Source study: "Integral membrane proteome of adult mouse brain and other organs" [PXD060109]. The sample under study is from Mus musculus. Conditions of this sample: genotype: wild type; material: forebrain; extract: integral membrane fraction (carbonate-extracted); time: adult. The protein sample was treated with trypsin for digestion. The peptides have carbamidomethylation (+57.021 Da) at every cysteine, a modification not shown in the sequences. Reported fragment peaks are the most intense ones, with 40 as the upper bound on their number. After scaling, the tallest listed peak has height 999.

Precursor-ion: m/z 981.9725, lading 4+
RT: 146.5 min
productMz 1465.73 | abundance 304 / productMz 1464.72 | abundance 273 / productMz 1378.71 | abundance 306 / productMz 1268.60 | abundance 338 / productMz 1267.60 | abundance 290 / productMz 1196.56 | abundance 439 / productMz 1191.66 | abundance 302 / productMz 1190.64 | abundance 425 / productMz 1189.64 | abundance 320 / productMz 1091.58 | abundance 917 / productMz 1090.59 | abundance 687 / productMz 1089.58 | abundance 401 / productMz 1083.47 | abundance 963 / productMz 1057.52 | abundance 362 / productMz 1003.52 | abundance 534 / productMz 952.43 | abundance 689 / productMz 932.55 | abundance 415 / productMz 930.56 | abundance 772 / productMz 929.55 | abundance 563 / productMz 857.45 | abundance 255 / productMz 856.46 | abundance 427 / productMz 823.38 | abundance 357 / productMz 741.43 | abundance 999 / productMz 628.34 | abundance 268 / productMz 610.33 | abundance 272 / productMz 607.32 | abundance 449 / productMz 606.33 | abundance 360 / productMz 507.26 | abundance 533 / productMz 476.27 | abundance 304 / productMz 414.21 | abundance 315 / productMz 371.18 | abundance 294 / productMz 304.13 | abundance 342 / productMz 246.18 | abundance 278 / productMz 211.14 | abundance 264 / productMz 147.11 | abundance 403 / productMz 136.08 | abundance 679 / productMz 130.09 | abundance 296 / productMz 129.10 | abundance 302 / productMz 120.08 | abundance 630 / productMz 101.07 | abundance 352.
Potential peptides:
1. WVQTLSDQVQEELQSSQVTQELTALMEDTMTEVK (strong)
Elemental formula: C166H270N42O63S2
Monoisotopic mass: 3923.8656 Da
Bond coverage: 11 of 33
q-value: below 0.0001
Organism: Mus musculus
Neutral mass: 3923.861 Da
Identified fragments:
productMz 1465.73 | abundance 304 | label none / productMz 1464.72 | abundance 273 | label none / productMz 1378.71 | abundance 306 | label none / productMz 1268.60 | abundance 338 | label y11 iso1 / productMz 1267.60 | abundance 290 | label y11 / productMz 1196.56 | abundance 439 | label y10 / productMz 1191.66 | abundance 302 | label none / productMz 1190.64 | abundance 425 | label none / productMz 1189.64 | abundance 320 | label none / productMz 1091.58 | abundance 917 | label none / productMz 1090.59 | abundance 687 | label none / productMz 1089.58 | abundance 401 | label none / productMz 1083.47 | abundance 963 | label y9 / productMz 1057.52 | abundance 362 | label b9 / productMz 1003.52 | abundance 534 | label none / productMz 952.43 | abundance 689 | label y8 / productMz 932.55 | abundance 415 | label none / productMz 930.56 | abundance 772 | label none / productMz 929.55 | abundance 563 | label none / productMz 857.45 | abundance 255 | label none / productMz 856.46 | abundance 427 | label none / productMz 823.38 | abundance 357 | label y7 / productMz 741.43 | abundance 999 | label none / productMz 628.34 | abundance 268 | label b5 / productMz 610.33 | abundance 272 | label b5-H2O / productMz 607.32 | abundance 449 | label none / productMz 606.33 | abundance 360 | label none / productMz 507.26 | abundance 533 | label none / productMz 476.27 | abundance 304 | label y4 / productMz 414.21 | abundance 315 | label b3 / productMz 371.18 | abundance 294 | label none / productMz 304.13 | abundance 342 | label none / productMz 246.18 | abundance 278 | label y2 / productMz 211.14 | abundance 264 | label none / productMz 147.11 | abundance 403 | label y1 / productMz 136.08 | abundance 679 | label none / productMz 130.09 | abundance 296 | label y1-NH3 / productMz 129.10 | abundance 302 | label y1-H2O / productMz 120.08 | abundance 630 | label none / productMz 101.07 | abundance 352 | label immonium Q.
Likely interfering peptide: YASILMGISNGVGTLSGMVCPLIVGAMTK (3+, m/z 980.84): 507.26 -> y5, 606.33 -> y6, 929.55 -> y9, 1089.58 -> y10